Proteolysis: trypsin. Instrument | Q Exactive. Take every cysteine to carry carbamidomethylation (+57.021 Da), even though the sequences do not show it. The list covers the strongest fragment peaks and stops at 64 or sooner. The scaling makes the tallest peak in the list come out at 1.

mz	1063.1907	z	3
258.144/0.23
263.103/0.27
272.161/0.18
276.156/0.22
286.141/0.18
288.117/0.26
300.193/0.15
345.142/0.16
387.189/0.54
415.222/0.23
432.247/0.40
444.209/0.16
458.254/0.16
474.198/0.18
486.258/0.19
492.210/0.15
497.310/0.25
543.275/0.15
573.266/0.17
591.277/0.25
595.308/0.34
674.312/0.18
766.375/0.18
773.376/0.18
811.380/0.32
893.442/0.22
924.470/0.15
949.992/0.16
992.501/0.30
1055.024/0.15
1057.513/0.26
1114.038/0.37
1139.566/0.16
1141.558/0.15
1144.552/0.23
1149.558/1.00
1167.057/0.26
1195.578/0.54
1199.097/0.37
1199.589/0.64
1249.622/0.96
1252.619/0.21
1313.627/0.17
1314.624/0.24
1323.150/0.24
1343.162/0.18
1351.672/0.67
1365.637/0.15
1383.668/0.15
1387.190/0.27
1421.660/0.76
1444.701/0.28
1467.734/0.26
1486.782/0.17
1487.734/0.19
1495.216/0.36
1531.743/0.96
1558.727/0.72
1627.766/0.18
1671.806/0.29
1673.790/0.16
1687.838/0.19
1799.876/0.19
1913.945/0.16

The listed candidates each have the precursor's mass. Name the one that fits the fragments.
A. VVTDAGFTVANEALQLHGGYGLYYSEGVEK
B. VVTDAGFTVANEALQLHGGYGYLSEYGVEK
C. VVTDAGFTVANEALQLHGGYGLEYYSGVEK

VVTDAGFTVANEALQLHGGYGYLSEYGVEK, listed as B. Match counts for b and y ions: 22 for A, 24 for B and 21 for C.

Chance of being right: 99%
Fragment ions: 276.156 [y2]; 432.247 [y4]; 595.308 [y5]; 811.380 [y7]; 924.470 [y8]; 1144.552 [y10]; 1421.660 [y13]; 1558.727 [y14]; 1671.806 [y15]; 1799.876 [y16]; 992.501 [y18^2+]; 1114.038 [y20^2+]; 1149.558 [y21^2+]; 1199.097 [y22^2+]; 1249.622 [y23^2+]; 1323.150 [y24^2+]; 1351.672 [y25^2+]; 1387.190 [y26^2+]; 1444.701 [y27^2+]; 1495.216 [y28^2+]; 300.193 [b3]; 415.222 [b4]; 486.258 [b5]; 543.275 [b6]; 258.144 [y2-18]; 674.312 [y12-17^2+]; 1314.624 [y24-17^2+]; 1343.162 [y25-17^2+]; 773.376 [b8-18]; 1057.513 [precursor-17^3+]; 272.161 [internal TVA]; 286.141 [internal GVE]; 345.142 [internal TDAG]; 387.189 [internal VTDA]; 1199.589 [y22^2+ isotope]